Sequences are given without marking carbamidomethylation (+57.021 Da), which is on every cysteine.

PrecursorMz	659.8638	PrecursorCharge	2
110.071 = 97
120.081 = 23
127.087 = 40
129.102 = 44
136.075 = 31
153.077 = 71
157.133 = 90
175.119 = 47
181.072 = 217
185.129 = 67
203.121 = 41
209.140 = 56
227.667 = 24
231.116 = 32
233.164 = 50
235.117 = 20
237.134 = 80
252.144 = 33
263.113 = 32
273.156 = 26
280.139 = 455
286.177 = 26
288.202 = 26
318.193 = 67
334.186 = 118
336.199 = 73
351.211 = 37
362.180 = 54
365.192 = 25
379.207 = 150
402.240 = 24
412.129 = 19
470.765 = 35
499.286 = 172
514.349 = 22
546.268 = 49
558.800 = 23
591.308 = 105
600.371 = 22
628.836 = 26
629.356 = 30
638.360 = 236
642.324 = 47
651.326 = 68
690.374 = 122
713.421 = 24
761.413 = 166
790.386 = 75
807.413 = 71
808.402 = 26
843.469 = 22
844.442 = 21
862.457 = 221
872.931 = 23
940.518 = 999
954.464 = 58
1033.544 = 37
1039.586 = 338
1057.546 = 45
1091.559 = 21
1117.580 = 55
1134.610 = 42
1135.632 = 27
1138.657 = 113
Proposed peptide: AITK(+43.01)TAVSSELR
Assignment confidence: high
Mods: carbamylation on K4
Monoisotopic mass: 1317.7252 Da
Mass error: -9.2 ppm
Share of listed intensity explained: 19%
Source protein: UDP-glucose:glycoprotein glucosyltransferase 1 (UGGT1, Q9NYU2)
Residues: 359-370
Species: Homo sapiens
Precursor neutral mass: 1317.713 Da
Annotated peaks: 175.119 is y1; 288.202 is y2; 591.308 is y5; 690.374 is y6; 761.413 is y7; 862.457 is y8; 1033.544 is y9; 1134.610 is y10; 185.129 is b2; 286.177 is b3; 629.356 is b6; 844.442 is y8-H2O; 1117.580 is y10-NH3; 558.800 is y10-H2O²⁺; 157.133 is a2

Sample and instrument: Source organism: Homo sapiens. Biopsy ground in liquid nitrogen, TCA/acetone precipitation, urea solubilisation, reduction/alkylation, trypsin digestion; EASY-nLC 1200 nanoflow LC, Orbitrap Exploris 480, label-free. Digest: trypsin. Mass spectrometer: Orbitrap Exploris 480. Fragmentation method: HCD.